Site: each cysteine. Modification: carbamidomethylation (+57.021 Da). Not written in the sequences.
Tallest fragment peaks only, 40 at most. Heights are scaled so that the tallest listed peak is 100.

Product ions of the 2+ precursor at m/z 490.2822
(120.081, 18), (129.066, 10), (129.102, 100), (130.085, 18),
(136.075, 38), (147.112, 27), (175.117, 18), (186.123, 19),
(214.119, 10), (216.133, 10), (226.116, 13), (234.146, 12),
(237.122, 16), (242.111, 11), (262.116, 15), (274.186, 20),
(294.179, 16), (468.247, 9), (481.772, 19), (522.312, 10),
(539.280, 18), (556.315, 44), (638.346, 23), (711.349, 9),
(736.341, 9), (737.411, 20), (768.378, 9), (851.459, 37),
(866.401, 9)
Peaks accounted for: [(147.11, "y1 +K"), (234.15, "y2 +S"), (468.25, "y4 +SF"), (539.28, "y5 +A"), (638.35, "y6 +V"), (737.41, "y7 +V"), (851.46, "y8 +N"), (129.10, "y1-H2O"), (130.09, "y1-NH3"), (216.13, "y2-H2O"), (226.12, "b2-NH3"), (481.77, "precursor-NH3²⁺"), (120.08, "immonium F")]
Best candidate: KNVVASFSK
Posterior probability: 99%
Lower-ranked matches: -
Mods: none | Elemental formula: C44H74N12O13 | Precursor mass error: +0.0 ppm | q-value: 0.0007 | Protein's organism: Caenorhabditis elegans | Order not fixed by the main ion series: S6-F7

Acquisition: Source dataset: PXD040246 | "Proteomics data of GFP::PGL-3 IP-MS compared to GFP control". Organism: Caenorhabditis elegans. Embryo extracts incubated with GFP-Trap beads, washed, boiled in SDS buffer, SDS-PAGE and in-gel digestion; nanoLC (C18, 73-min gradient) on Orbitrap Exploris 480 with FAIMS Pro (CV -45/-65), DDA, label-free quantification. Enzyme used for proteolysis: trypsin. Mass spectrometer Orbitrap Exploris 480, fragmentation HCD.